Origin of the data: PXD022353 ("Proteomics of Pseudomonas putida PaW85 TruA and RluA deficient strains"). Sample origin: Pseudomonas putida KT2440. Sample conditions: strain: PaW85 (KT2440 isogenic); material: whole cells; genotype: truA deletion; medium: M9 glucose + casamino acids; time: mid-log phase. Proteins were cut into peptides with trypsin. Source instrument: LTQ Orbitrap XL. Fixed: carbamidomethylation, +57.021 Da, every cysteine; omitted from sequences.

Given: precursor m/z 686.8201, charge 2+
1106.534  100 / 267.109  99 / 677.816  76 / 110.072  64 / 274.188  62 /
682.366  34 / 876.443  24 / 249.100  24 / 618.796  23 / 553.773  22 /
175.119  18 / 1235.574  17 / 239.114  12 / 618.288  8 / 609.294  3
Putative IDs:
* HETEGHHAAEVR (prob. 99%)
Formula: C56H85N21O20
Calculated monoisotopic mass: 1371.6280 Da
Precursor mass error: -1.7 ppm
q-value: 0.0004
From protein: Sulfate/thiosulfate import ATP-binding protein CysA (cysA, Q88CL2)
Residues: 263-274
Species: Pseudomonas putida
Measured neutral mass: 1371.626 Da
Marked peaks: 110.072 = H immonium | 175.119 = y1 | 239.114 = a2 | 249.100 = b2-H2O | 267.109 = b2 | 274.188 = y2 | 553.773 = y10++ | 609.294 = y11-H2O++ | 618.288 = y11++ | 677.816 = p-H2O++ | 682.366 = y6 | 876.443 = y8 | 1106.534 = y10 | 1235.574 = y11